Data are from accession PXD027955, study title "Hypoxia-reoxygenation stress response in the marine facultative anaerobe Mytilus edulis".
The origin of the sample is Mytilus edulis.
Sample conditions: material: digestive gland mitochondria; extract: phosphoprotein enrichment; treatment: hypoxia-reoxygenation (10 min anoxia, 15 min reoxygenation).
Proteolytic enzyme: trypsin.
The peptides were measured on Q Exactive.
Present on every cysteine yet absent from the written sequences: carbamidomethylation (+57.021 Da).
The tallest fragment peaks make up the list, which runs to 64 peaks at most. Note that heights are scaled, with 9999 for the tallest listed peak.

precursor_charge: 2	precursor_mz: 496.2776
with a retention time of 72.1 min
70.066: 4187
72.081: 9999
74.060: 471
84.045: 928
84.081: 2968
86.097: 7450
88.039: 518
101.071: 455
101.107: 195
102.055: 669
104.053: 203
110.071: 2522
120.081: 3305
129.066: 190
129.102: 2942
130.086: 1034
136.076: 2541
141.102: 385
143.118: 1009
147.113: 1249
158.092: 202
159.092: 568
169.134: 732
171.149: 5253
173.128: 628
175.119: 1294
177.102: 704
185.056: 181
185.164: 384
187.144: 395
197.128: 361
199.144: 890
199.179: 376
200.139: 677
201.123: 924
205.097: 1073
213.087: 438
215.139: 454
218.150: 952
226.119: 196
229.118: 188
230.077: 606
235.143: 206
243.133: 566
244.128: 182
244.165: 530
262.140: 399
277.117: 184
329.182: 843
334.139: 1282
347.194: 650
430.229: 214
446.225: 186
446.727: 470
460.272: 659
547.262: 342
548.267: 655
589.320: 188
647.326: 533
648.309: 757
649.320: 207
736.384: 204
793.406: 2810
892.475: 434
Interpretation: VVGFEIEAK
Confidence: firm, 99%
Modifications: none; Error: +2.1 ppm; Backbone bonds with an ion: 8 of 8; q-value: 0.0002; From protein: Transmembrane 9 superfamily member (MEDL_4749, A0A8S3Q065); Location: 193-201; Organism: Mytilus edulis; Residues the ladder does not order: none
Labelled peaks: 72.08 [Imm-V], 86.10 [Imm-L/I], 171.15 [a2], 120.08 [Imm-F], 84.08 [Imm-K-17], 129.10 [y1-18], 793.41 [y7], 334.14 [internal GFE], 147.11 [y1], 205.10 [internal GF], 130.09 [y1-17], 218.15 [y2], 84.05 [Imm-E-18], 201.12 [y2-17], 199.14 [b2], 329.18 [y3-18], 177.10 [internal GF-28], 200.14 [y2-18], 102.06 [Imm-E], 460.27 [y4], 347.19 [y3], 243.13 [internal EI], 215.14 [internal EI-28], 892.48 [y8], 736.38 [y6], 101.11 [Imm-K], 589.32 [y5], 277.12 [internal FE]